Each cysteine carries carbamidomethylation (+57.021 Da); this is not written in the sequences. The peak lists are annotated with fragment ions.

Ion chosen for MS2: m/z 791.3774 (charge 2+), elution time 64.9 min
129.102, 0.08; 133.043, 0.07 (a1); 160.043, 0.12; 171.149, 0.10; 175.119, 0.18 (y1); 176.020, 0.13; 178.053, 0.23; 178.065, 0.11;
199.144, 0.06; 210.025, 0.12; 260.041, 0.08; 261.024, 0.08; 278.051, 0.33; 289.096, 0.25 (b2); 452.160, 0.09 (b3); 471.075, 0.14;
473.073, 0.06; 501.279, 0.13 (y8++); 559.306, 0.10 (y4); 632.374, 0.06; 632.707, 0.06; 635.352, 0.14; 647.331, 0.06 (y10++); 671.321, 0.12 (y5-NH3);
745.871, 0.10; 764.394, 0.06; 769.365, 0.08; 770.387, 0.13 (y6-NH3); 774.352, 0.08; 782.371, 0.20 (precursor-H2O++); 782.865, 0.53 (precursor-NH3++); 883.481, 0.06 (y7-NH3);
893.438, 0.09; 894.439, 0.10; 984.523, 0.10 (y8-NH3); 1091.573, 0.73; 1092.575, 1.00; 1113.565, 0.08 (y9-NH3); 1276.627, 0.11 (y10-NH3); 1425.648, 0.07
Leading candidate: CQYETLVENNRR
Estimated confidence: good, 90%
Alternative assignments: none
Mods: only the fixed ones | Elemental formula: C64H104N22O23S | Theoretical neutral mass: 1580.7365 Da | Precursor mass error: +2.3 ppm | Cleavages seen: 5 of 11 | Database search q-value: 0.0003

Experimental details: Species listed for the study: Homo sapiens and Mus musculus. The digest was prepared with trypsin. The spectra were recorded on Q Exactive.